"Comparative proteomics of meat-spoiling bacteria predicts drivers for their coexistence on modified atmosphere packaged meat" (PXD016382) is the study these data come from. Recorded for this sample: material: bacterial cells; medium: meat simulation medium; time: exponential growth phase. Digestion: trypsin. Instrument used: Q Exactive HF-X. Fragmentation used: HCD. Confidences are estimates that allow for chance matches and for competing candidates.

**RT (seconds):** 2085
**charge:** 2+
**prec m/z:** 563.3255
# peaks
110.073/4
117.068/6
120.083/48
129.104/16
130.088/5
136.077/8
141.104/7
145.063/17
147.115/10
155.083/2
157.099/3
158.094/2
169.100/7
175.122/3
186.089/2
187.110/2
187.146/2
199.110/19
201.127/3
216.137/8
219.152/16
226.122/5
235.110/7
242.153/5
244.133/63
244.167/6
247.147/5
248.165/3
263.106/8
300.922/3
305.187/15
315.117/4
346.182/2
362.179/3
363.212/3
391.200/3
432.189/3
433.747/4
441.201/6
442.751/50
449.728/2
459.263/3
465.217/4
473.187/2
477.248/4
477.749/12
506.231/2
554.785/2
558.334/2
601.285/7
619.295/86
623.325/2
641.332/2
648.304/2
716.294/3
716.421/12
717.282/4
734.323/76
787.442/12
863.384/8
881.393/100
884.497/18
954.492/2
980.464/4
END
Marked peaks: y10^2+ (442.75) | y10 (884.50) | y1-18 (129.10) | y9 (787.44) | y1 (147.12) | y2 (244.17) | b3 (242.15) | y1-17 (130.09) | y10-18^2+ (433.75) | y5 (459.26) | y6 (558.33)
Sequence: AGLPAGTVSGAPK
Match confidence: 0.99
Modifications: none; Elemental formula: C49H84N14O16; Precursor mass error: +15.5 ppm; Matched intensity: 17%; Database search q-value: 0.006; From protein: Anthranilate synthase component 1 (trpE, A0A1D2L6I9); Species: Brochothrix thermosphacta; Precursor neutral mass: 1124.636 Da; Stretches of unproven order: A1-L3, A5-T7, S9-A11